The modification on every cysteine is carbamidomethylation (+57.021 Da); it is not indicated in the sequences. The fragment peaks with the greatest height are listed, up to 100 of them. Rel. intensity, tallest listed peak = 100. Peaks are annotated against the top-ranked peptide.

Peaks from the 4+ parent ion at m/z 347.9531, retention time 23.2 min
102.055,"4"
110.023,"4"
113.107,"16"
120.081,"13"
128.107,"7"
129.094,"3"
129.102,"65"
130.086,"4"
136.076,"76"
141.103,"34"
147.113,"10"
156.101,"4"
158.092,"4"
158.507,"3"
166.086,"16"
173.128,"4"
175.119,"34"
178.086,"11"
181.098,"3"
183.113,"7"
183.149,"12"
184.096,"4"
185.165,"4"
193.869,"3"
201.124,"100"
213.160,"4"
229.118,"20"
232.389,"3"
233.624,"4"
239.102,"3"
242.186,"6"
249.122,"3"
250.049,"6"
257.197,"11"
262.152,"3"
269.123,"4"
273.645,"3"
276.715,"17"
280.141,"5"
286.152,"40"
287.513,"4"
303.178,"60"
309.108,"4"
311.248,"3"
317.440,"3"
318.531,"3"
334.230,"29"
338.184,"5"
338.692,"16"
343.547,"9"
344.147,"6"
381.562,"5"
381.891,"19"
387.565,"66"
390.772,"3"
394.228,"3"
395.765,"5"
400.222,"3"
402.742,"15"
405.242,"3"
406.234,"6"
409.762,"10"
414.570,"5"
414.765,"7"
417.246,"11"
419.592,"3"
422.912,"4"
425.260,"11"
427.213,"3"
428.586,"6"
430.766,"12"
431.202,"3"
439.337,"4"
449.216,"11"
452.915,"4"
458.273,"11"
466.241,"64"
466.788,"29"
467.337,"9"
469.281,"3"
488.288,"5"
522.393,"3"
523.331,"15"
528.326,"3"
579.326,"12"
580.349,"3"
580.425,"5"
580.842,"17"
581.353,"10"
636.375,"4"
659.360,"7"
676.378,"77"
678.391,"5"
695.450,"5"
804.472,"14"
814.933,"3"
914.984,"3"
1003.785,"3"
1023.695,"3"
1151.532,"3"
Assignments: y1 (175.12) | y2 (303.18) | y3 (466.24) | y3 2+ (233.62) | y4 (579.33) | y5 (676.38) | y5 2+ (338.69) | y6 (804.47) | y6 2+ (402.74) | y7 2+ (466.79) | y8 2+ (523.33) | y9 2+ (580.84) | y9 3+ (387.57) | y10 3+ (425.26) | b2 (229.12) | b3 (344.15) | y1-NH3 (158.09) | y2-NH3 (286.15) | y3-NH3 (449.22) | y6-NH3 2+ (394.23) | y7-NH3 2+ (458.27) | a2 (201.12) | internal LK (242.19) | internal KK (257.20) | internal LKKP (467.34) | imm(Y) (136.08)
Possible peptides: {"DLDLKKPIYQR": 0.99}
Modifications: none
Elemental formula: C63H105N17O18
Error: +0.7 ppm
Matched intensity: 58%
Order taken from the database: none

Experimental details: The sample derives from Homo sapiens. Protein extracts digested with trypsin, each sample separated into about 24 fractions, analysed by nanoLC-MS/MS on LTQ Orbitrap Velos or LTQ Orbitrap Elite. Cleavage enzyme: trypsin. The fragments were produced by HCD.